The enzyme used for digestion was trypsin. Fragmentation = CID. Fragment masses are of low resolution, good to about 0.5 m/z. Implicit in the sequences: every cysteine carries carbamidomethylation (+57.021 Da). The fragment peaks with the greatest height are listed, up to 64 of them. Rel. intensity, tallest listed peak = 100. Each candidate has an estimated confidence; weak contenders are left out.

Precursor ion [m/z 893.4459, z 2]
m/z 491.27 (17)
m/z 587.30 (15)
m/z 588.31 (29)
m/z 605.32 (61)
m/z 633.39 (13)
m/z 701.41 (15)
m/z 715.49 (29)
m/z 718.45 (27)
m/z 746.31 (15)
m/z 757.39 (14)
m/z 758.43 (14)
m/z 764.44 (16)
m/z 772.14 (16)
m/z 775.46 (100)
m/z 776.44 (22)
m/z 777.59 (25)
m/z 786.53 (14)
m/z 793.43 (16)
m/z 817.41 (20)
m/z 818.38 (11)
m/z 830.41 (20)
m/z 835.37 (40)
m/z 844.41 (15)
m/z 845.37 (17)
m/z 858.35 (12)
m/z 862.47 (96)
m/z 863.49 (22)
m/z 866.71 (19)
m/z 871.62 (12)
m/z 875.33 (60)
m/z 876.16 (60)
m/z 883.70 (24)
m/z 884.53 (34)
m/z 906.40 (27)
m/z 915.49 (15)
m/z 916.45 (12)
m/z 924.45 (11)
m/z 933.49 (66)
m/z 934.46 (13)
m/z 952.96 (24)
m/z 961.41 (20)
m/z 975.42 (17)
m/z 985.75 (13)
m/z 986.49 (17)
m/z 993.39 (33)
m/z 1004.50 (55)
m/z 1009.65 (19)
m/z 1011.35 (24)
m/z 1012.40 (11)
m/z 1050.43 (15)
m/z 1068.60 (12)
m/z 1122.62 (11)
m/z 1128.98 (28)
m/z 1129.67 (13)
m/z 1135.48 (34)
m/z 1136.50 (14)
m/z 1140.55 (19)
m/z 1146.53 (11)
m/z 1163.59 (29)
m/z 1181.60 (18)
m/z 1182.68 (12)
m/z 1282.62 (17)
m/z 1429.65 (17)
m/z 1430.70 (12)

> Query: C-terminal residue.
R (arginine).

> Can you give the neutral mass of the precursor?
1784.877 Da, found by subtracting 1.00728 from the m/z and multiplying the difference by 2.

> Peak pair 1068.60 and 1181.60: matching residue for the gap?
A residue mass of 113.08, that of leucine or isoleucine (L/I), matches the observed gap of 113.00.

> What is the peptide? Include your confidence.
* TITSTFMAASGLNTQSR 99%

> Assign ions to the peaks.
775.46 y7, 862.47 y8, 933.49 y9, 605.32 y5, 1004.50 y10, 835.37 b8-H2O, 1135.48 y11, 884.53 parent-H2O++, 993.39 b10-H2O, 1163.59 b12-H2O, 588.31 y5-NH3, 718.45 y6, 906.40 b9-H2O, 776.44 y7 13C, 863.49 y8 13C, 1181.60 b12, 986.49 y10-H2O, 491.27 y4, 1282.62 y12, 764.44 b7-H2O, 844.41 y8-H2O, 1050.43 b11-H2O, 915.49 y9-H2O, 587.30 y5-H2O, 701.41 y6-NH3, 757.39 y7-H2O, 1136.50 y11 13C, 786.53 y15++, 633.39 b6-H2O, 934.46 y9 13C, 1182.68 b12 13C, 1068.60 b11, 924.45 b9

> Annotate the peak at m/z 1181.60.
Peak m/z 1181.60 -> b12: the first 12 residues (TITSTFMAASGL), charge 1+.

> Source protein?
Adenylate cyclase type 9 (A0A8W8LAS6), residues 988 to 1004 (shared; other genes: 1).